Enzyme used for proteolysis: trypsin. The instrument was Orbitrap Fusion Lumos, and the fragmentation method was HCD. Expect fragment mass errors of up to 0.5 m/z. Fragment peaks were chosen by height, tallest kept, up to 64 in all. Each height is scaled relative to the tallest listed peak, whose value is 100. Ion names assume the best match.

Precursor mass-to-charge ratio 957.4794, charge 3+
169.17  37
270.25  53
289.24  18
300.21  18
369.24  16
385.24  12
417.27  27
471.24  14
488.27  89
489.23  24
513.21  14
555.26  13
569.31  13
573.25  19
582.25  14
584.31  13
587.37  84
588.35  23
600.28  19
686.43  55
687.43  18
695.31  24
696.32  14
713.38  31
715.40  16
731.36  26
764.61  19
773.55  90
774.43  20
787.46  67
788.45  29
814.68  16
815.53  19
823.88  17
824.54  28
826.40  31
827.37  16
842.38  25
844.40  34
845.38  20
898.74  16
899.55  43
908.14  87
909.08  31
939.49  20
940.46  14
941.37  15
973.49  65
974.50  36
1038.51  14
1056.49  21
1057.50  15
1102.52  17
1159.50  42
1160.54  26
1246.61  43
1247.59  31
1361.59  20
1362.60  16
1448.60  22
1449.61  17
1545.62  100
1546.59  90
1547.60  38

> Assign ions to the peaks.
y2 289.24
b4-H2O or y7-H2O^2 385.24
y3 417.27
y4-NH3 471.24
y4 488.27
y4 13C 489.23
b5-H2O 513.21
y5-H2O 569.31
y5 587.37
y5 13C 588.35
b6-H2O 600.28
y6 686.43
y6 13C 687.43
b7-H2O 713.38
b7 731.36
y14-H2O^2 764.61
y14^2 773.55
y7 787.46
y7 13C 788.45
y15^2 823.88
b8-H2O 826.40
b8 844.40
b8 13C 845.38
y17^2 908.14
b9-H2O 939.49
y8 973.49
y8 13C 974.50
b10-H2O 1038.51
b10 1056.49
b10 13C 1057.50
y9 1102.52
y10 1159.50
y10 13C 1160.54
y11 1246.61
y11 13C 1247.59
y12 1361.59
y12 13C 1362.60
y13 1448.60
y13 13C 1449.61
y14 1545.62
y14 13C 1546.59

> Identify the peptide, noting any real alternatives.
EDGTQSLIIVPATPSDSGEWTVVAQNR [near certain]

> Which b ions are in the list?
b7, b8 and b10.

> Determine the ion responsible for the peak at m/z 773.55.
The m/z 773.55 peak is y14^2, meaning the last 14 residues (PSDSGEWTVVAQNR), charge 2+.